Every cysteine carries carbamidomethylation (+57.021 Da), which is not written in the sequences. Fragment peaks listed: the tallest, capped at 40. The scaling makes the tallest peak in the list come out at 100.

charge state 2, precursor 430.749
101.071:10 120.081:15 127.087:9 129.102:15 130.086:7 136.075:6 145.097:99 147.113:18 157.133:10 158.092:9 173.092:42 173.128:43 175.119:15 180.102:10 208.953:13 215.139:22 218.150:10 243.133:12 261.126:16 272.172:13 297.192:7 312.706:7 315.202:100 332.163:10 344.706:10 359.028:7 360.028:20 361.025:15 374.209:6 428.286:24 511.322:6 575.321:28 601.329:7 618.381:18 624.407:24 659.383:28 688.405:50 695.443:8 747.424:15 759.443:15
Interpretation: TALM(+15.99)IPAK, probability 99%
Molecular formula: C38H69N9O11S; Calculated monoisotopic mass: 859.4837 Da; Share of listed intensity explained: 63%; Cleavages seen: 7 of 7; Precursor neutral mass: 859.483 Da
Peaks accounted for: 315.202: y3, 145.097: a2, 688.405: y6, 173.092: b2, 575.321: y5, 624.407: y6-CH4SO, 428.286: y4, 147.113: y1, 261.126: internal-LM(+15.99), 759.443: y7, 129.102: y1-H2O, 218.150: y2, 344.706: y6^2+, 332.163: internal-ALM(+15.99), 695.443: y7-CH4SO, 297.192: y3-H2O, 312.706: y6-CH4SO^2+, 130.086: y1-NH3, 511.322: y5-CH4SO, 374.209: internal-LM(+15.99)I

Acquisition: Enzyme used for proteolysis: trypsin. Analysis was carried out on Q Exactive HF.